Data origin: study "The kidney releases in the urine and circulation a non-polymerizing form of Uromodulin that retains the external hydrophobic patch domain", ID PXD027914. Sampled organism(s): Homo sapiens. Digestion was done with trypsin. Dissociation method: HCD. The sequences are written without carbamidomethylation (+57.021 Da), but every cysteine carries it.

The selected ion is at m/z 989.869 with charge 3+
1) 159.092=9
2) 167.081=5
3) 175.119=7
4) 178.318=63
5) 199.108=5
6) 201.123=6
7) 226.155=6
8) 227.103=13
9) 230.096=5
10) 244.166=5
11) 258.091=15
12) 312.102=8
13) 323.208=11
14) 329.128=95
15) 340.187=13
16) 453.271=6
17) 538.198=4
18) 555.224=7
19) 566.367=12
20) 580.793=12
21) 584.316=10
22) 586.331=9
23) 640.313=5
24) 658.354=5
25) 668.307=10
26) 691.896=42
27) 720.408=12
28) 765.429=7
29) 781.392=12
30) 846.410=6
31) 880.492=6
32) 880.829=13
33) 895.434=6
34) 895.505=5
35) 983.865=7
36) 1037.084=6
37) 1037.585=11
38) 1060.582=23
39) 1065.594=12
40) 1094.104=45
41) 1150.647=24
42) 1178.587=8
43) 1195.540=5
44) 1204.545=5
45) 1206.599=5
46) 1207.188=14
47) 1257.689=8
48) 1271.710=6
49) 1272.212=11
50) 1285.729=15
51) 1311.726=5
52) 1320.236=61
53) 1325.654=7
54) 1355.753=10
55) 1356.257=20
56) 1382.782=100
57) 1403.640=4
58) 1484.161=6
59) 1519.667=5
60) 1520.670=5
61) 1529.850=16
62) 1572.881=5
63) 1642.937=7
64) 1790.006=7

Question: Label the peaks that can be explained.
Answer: 1382.782 (y12), 329.128 (b3), 1320.236 (y24^2), 1094.104 (y20^2), 691.896 (y12^2), 1150.647 (y21^2), 1060.582 (y9), 1356.257 (y25^2 M+1), 1529.850 (y13), 1285.729 (y11), 258.091 (b2), 1207.188 (y22^2), 227.103 (internal PE), 340.187 (internal PEL), 880.829 (y24^3 M+1), 720.408 (y6), 781.392 (b7), 1065.594 (y19^2), 1272.212 (y23^2 M+1), 323.208 (internal PPK), 1037.585 (y18^2 M+1), 1355.753 (y25^2), 668.307 (b6), 586.331 (y10-NH3^2), 1178.587 (b12), 765.429 (y13^2), 1790.006 (y15), 555.224 (b5), 175.119 (y1), 1642.937 (y14), 1325.654 (b13), 983.865 (prec-H2O^3), 895.434 (b9), 453.271 (internal PELL), 880.492 (y24^3), 201.123 (internal IS), 1037.084 (y18^2), 226.155 (internal PK), 1271.710 (y23^2), 230.096 (a2), 199.108 (internal PE-CO), 895.505 (y15^2), 1311.726 (y24-NH3^2), 640.313 (a6)

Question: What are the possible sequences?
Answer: CPAPELLGGPSVFLFPPKPKDTLMISR (prob. 99%)